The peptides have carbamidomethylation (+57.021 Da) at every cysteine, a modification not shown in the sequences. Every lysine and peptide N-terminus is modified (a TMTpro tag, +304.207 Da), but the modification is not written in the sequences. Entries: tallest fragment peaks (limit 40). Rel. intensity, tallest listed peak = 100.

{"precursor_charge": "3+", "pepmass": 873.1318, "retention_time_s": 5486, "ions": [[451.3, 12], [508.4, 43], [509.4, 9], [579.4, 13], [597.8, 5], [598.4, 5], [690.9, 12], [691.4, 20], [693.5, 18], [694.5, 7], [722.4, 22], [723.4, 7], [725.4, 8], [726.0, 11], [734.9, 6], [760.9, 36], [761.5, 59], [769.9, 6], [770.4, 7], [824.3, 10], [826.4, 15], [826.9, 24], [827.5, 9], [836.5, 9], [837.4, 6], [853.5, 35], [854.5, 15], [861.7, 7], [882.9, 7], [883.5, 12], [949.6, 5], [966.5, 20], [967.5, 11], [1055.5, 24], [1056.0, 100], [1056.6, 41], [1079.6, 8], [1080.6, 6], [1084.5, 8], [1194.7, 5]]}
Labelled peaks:
* 451.3 = y1 +K
* 508.4 = y2 +G
* 579.4 = y3 +A
* 693.5 = y4 +N
* 853.5 = y5 +C
* 1079.6 = y7 +LL
* 722.4 = b5
* 1194.7 = b9
* 597.8 = b9^2
* 690.9 = b11^2 +DA
* 769.9 = b13^2 +SA
* 882.9 = b15^2 +LL
* 1055.5 = b18^2 +CNA
* 1084.5 = b19^2 +G
* 836.5 = y5-17
* 949.6 = y6-17
* 725.4 = b12-18^2
* 760.9 = b13-18^2
* 826.4 = y13^2 or b14^2
* 966.5 = y6 or b7
* 509.4 = y2+i
* 723.4 = b5+i
* 837.4 = y5-17+i
* 854.5 = y5+i
* 1080.6 = y7+i
Candidates, best first:
1. STTGAPFDLDASALLCNAGK	0.90
Modifications: only the fixed ones | Elemental formula: C101[13C]14H187N25[15N]4O37S | Precursor error: +0.8 ppm | Explained intensity: 52% | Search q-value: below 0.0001 | Protein match: Tellurium resistance protein TerD (KY5_2443c, A0A291Q6W0) | Position in protein: 33-52 | Order not shown by the fragments: S1-A5, P6-L9, D10-A11, S12-A13

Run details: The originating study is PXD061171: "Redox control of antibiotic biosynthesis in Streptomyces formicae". The sample analysed here came from Streptomyces formicae. Conditions of this sample: material: whole-cell biomass; medium: SFM agar; time: 5 days growth. The peptides come from proteins digested with trypsin. Instrument: Orbitrap Eclipse; fragmentation: CID. Fragment m/z values are accurate only to about 0.5.